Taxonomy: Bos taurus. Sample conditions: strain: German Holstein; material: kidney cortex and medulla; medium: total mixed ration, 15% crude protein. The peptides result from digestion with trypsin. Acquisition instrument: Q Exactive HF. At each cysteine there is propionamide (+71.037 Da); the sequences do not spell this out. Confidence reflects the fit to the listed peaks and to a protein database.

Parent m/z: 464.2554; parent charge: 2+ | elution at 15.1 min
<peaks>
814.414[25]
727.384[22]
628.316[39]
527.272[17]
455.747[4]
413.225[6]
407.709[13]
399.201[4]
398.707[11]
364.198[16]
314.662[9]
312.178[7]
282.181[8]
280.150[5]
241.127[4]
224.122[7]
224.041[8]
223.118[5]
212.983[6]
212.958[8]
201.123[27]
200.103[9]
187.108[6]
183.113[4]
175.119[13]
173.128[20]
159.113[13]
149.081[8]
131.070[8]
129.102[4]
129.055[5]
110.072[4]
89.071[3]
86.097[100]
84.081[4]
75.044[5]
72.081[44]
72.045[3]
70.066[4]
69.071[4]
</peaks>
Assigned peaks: 175.12 is y1; 312.18 is y2; 413.23 is y3; 527.27 is y4; 628.32 is y5; 314.66 is y5 2+; 727.38 is y6; 364.20 is y6 2+; 814.41 is y7; 407.71 is y7 2+; 201.12 is b2; 398.71 is y7-H2O 2+; 399.20 is y7-NH3 2+; 183.11 is b2-H2O; 282.18 is b3-H2O; 173.13 is a2; 159.11 is internal SV-CO; 187.11 is internal SV; 72.08 is imm V; 86.10 is imm L/I; 110.07 is imm H
Sequences that fit:
* ISVTNTHR: almost certain, 99%
Molecular formula: C38H66N14O13
Precursor error: +3.1 ppm
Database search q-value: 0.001
Neutral mass: 926.496 Da
Specificity: one end was not made by the enzyme
Order not fixed by the main ion series: none